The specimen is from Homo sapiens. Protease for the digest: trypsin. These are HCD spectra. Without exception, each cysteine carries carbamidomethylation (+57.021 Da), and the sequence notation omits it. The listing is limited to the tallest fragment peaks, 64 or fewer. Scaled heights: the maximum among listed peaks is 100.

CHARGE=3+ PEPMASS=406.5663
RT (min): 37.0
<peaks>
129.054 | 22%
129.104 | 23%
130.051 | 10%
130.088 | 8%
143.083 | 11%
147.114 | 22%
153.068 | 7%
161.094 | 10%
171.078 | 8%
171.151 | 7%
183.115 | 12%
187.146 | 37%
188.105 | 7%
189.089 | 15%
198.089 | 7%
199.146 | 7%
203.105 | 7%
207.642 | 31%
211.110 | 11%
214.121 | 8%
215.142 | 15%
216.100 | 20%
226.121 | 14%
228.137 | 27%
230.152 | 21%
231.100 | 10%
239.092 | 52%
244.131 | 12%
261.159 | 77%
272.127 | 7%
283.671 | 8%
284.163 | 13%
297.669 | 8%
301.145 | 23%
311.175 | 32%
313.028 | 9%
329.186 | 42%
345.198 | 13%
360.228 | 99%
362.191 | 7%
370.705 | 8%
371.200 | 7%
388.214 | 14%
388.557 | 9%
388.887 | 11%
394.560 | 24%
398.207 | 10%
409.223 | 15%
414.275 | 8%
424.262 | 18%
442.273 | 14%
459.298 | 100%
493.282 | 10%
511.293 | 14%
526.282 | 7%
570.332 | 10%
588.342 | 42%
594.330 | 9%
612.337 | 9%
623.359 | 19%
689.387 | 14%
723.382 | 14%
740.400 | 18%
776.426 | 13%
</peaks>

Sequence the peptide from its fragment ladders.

Charge 3+ and m/z 406.5663 put the neutral mass of the precursor at 1216.677 Da.

y ladder, read from the C-terminal end, beginning with water plus a proton (19.018):
y1 147.114: +128.096 = K
y2 261.159: +114.045 = N
y3 360.228: +99.069 = V
y4 459.298: +99.070 = V
y5 588.342: +129.044 = E
y6 689.387: +101.045 = T
y7 776.426: +87.039 = S
Step from the final y ion to the whole peptide (MH+): 441.26 = an unassigned stretch

With a proton (1.007) as the starting point, the b ladder from the N-terminus reads:
b2 228.137: +227.130 = a gap, perhaps A + R, or L/I + N, or Q + V
b3 329.186: +101.049 = T
b4 442.273: +113.087 = L/I

From these steps alone: (227.130 Da)TLSTEVVNK. Any L could be I.

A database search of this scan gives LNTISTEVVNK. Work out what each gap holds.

227.130 Da is LN, whose residues add up to 227.127.
The peptide's calculated mass is 1216.666 Da.

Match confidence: 0.99
Annotated peaks:
* 147.114 = y1
* 261.159 = y2
* 360.228 = y3
* 459.298 = y4
* 230.152 = y4++
* 588.342 = y5
* 689.387 = y6
* 345.198 = y6++
* 776.426 = y7
* 228.137 = b2
* 329.186 = b3
* 442.273 = b4
* 129.104 = y1-H2O
* 130.088 = y1-NH3
* 244.131 = y2-NH3
* 570.332 = y5-H2O
* 211.110 = b2-NH3
* 311.175 = b3-H2O
* 424.262 = b4-H2O
* 511.293 = b5-H2O
* 612.337 = b6-H2O
* 414.275 = a4
* 161.094 = int(ST-CO)
* 171.078 = int(ST-H2O)
* 171.151 = int(VV-CO)
* 187.146 = int(TI-CO)
* 188.105 = int(NT-CO)
* 189.089 = int(ST)
* 198.089 = int(NT-H2O)
* 199.146 = int(VV)
* 203.105 = int(TE-CO)
* 214.121 = int(VN)
* 215.142 = int(TI)
* 216.100 = int(NT)
* 231.100 = int(TE)